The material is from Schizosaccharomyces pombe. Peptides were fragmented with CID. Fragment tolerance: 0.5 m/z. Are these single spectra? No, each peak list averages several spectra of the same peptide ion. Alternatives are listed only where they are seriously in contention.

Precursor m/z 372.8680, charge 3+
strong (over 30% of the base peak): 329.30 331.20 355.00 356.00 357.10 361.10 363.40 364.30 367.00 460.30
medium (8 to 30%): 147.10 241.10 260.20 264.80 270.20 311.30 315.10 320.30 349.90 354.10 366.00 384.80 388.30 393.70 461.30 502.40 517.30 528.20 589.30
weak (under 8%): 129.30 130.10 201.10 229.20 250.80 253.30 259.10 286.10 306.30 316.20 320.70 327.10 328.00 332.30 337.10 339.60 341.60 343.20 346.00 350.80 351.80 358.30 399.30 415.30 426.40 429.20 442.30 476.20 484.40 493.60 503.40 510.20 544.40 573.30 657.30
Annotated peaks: 460.30 y4+; 329.30 b5++; 367.00 p-H2O+++; 331.20 y3+; 393.70 b6++; 320.30 b5-H2O++; 528.20 b4+; 502.40 y8++; 270.20 b2+; 264.80 b4++; 147.10 y1+; 589.30 y5+; 384.80 b6-H2O++; 461.30 y4+ 13C; 260.20 y2+; 657.30 b5+; 130.10 y1-NH3+; 429.20 b7++; 399.30 b3+
Assignment: LREEEEALK
ID confidence: 99%
Share of listed intensity explained: 36%
Backbone bonds with an ion: 8 of 8
Species: Schizosaccharomyces pombe
Order not fixed by the main ion series: none